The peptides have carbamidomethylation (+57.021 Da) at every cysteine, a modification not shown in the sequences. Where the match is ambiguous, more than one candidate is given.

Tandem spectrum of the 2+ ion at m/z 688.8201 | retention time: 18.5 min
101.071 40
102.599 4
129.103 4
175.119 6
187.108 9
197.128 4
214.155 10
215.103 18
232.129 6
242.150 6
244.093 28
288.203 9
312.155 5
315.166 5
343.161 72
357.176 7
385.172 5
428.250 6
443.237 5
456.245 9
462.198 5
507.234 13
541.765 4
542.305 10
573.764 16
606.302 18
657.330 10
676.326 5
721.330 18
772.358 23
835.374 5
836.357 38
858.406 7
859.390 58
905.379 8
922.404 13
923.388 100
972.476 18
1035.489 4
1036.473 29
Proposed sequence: DKDDNLTGDDIR
Confidence: 90%
Other contenders: none in contention
Modifications: none
Elemental formula: C54H89N17O25
Monoisotopic mass: 1375.6216 Da
Mass error: +3.0 ppm
Intensity explained: 12%
Source protein: DNA gyrase subunit B (gyrB, D6BBQ6)
Location: 367-378
Species: Streptomyces albidoflavus
Order not shown by the fragments: D1-L6, T7-G8
Assigned peaks:
175.119 → y1
288.203 → y2
676.326 → y6
859.390 → b8

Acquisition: Protein digestion was performed with trypsin. MS/MS on Orbitrap Exploris 480, fragmentation by HCD.